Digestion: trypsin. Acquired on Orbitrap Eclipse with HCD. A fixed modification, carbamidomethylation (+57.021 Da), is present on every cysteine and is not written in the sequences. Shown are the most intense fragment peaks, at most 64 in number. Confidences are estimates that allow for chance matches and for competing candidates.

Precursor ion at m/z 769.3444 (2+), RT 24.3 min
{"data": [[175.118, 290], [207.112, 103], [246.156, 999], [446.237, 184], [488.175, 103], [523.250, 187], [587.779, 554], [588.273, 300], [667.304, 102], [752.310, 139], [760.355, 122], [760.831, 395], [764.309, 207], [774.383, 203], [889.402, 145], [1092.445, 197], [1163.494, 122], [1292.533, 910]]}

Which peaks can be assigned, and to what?
175.118 [y1+]; 207.112 [a2+]; 246.156 [y2+]; 446.237 [y4+]; 523.250 [y9++]; 587.779 [y10++]; 760.355 [precursor-H2O++]; 760.831 [precursor-NH3++]; 764.309 [b6+]; 774.383 [y7+]; 889.402 [y8+]; 1092.445 [b9+]; 1163.494 [b10+]; 1292.533 [b11+]

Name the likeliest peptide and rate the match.
YAEERDQAEAEAR
Estimated confidence: 99%

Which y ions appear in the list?
y1, y2, y4, y7, y8, y9 and y10.

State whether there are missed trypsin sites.
1 altogether: after R5.

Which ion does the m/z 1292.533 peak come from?
The ion b11+ accounts for m/z 1292.533: the first 11 residues (YAEERDQAEAE), charge 1+.